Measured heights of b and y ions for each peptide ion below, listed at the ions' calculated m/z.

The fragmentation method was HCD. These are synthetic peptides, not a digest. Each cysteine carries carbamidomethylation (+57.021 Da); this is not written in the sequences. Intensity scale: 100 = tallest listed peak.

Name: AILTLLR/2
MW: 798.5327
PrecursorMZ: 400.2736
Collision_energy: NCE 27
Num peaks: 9
175.119 6 y1
185.128 25 b2
288.203 3 y2
298.213 2 b3
308.213 2 y5++
401.287 11 y3
502.335 40 y4
615.419 100 y5
728.503 1 y6

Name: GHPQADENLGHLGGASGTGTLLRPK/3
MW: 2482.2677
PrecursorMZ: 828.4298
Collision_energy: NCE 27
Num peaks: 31
195.088 66 b2
244.166 2 y2
292.140 1 b3
420.199 2 b4
481.720 1 b9++
491.236 2 b5
578.760 12 b11++
606.263 2 b6
635.302 9 b12++
663.813 4 b13++
664.388 2 y14++
692.324 3 b14++
727.842 5 b15++
732.918 2 y15++
761.428 3 y16++
771.358 2 b16++
784.504 3 y7
850.393 2 b18++
939.513 4 y19++
942.573 3 y9
962.433 4 b9
997.027 5 y20++
1019.454 3 b10
1032.545 9 y21++
1096.575 3 y22++
1100.642 2 y11
1145.101 100 y23++
1156.513 1 b11
1157.664 2 y12
1214.685 12 y13
1327.769 4 y14

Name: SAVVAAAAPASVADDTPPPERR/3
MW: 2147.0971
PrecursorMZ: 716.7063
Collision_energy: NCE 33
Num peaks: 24
159.076 19 b2
175.119 7 y1
258.145 42 b3
331.220 8 y2
357.213 8 b4
376.214 1 y6++
426.738 8 y7++
428.250 6 b5
484.251 11 y8++
499.287 3 b6
670.334 4 y12++
705.852 3 y13++
751.421 9 y6
754.379 55 y14++
789.897 30 y15++
825.416 46 y16++
852.469 25 y7
860.934 63 y17++
896.453 100 y18++
945.987 40 y19++
967.496 12 y8
995.521 2 y20++
1153.560 3 y10
1507.750 2 y14

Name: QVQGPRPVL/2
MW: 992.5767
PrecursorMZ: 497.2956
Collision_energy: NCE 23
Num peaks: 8
132.102 43 y1
228.134 29 b2
328.223 21 y3
383.732 36 y7++
431.748 57 b8++
581.377 36 y5
638.398 100 y6
766.457 93 y7